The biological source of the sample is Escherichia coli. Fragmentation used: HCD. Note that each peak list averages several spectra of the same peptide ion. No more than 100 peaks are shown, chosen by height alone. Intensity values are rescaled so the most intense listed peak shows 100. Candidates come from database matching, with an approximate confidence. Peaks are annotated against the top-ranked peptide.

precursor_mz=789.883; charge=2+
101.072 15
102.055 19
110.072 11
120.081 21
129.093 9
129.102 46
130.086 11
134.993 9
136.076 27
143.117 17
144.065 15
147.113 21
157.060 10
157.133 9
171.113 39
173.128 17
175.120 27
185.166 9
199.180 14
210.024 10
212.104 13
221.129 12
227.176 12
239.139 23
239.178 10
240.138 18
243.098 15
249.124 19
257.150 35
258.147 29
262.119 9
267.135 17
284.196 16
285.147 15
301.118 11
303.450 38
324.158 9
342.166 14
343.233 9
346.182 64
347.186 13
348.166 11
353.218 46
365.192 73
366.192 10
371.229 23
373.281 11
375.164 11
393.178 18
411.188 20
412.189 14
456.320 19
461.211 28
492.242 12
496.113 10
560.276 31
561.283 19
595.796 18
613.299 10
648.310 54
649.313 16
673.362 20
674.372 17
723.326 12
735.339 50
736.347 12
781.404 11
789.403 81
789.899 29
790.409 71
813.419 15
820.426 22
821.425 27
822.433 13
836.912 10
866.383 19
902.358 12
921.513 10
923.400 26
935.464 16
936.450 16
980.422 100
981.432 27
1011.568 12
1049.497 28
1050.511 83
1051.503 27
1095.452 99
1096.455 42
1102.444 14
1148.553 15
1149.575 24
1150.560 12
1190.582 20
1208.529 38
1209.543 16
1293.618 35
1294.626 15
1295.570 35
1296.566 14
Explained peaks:
  143.117 a2
  171.113 b2
  175.120 y1
  240.138 int. GLS-H2O
  258.147 int. GLS
  284.196 b3
  343.233 a4
  347.186 y2-H2O
  348.166 y2-NH3
  353.218 b4-H2O
  365.192 y2
  366.192 y2 iso1
  371.229 b4
  648.310 y5
  649.313 y5 iso1
  735.339 y6
  736.347 y6 iso1
  866.383 y7
  923.400 y8
  980.422 y9
  981.432 y9 iso1
  1095.452 y10
  1096.455 y10 iso1
  1208.529 y11
  1209.543 y11 iso1
  1295.570 y12
  1296.566 y12 iso1
Rank 1: IGLSLDGGMSPADW[Trp->Kynurenin]R
Confidence in the match: 99%
Next best: none close
Molecular formula: C67H107N19O23S
Calculated mass: 1577.7508 Da
Explained intensity: 37%
Backbone bonds with an ion: 11 of 14
Organism: Escherichia coli
Stretches of unproven order: I1-G2, P11-D13